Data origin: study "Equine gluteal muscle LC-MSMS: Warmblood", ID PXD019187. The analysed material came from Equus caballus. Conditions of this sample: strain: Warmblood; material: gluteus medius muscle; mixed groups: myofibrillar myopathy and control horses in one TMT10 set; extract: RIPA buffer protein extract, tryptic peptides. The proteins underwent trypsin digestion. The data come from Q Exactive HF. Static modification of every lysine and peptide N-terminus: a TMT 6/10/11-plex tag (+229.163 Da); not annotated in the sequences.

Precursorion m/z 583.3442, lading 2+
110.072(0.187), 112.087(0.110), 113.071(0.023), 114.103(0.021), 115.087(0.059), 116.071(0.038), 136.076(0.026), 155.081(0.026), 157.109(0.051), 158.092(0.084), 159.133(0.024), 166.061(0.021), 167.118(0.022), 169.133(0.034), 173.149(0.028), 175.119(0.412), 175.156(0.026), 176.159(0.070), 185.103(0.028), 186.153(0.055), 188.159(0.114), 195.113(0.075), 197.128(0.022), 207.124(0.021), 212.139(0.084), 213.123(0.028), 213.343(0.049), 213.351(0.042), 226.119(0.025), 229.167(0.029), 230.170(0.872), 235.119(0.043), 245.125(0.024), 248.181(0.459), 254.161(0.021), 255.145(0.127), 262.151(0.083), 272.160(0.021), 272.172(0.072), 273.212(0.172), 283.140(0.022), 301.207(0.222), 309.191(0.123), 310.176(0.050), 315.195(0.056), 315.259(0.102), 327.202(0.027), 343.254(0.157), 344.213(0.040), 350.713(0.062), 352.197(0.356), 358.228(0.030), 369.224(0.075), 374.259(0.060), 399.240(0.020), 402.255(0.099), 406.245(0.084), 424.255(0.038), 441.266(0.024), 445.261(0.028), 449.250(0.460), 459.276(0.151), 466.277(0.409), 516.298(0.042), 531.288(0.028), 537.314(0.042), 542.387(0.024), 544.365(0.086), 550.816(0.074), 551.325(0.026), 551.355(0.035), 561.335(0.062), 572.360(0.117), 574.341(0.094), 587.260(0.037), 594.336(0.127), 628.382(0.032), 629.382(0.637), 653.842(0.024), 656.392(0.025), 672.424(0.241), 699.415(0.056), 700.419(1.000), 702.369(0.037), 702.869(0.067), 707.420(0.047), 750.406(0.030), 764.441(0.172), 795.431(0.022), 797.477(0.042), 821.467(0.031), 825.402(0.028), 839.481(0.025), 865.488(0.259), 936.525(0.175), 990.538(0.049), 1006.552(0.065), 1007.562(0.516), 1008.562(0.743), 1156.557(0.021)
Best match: ATGLGAPPPR, 99%
Modifications: only the fixed ones | Chemical formula: C49[13C]4H89N14[15N]O14 | Calculated monoisotopic mass: 1164.6818 Da | Mass error: -6.8 ppm | Matched intensity: 59% | Backbone bonds with an ion: 9 of 9 | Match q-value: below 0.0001 | Protein match: Synemin (SYNM, A0A9L0S1K2) | Position in protein: 170-179 | Protein's organism: Equus caballus | Observed mass: 1164.674 Da | Order not shown by the fragments: none
Interpreted peaks: {"175.119": "y1", "272.172": "y2", "369.224": "y3", "466.277": "y4", "537.314": "y5", "594.336": "y6", "707.420": "y7", "764.441": "y8", "865.488": "y9", "301.207": "b1", "402.255": "b2", "459.276": "b3", "572.360": "b4", "629.382": "b5", "700.419": "b6", "797.477": "b7", "157.109": "y1-H2O", "158.092": "y1-NH3", "254.161": "y2-H2O", "255.145": "y2-NH3", "352.197": "y3-NH3", "449.250": "y4-NH3", "441.266": "b3-H2O", "273.212": "a1", "374.259": "a2", "544.365": "a4", "672.424": "a6", "574.341": "prec-H2O(2+)", "167.118": "internal PP-CO", "195.113": "internal PP", "226.119": "internal GAP", "272.160": "internal TGL", "112.087": "imm(R-NH3)", "230.170": "whole tag"}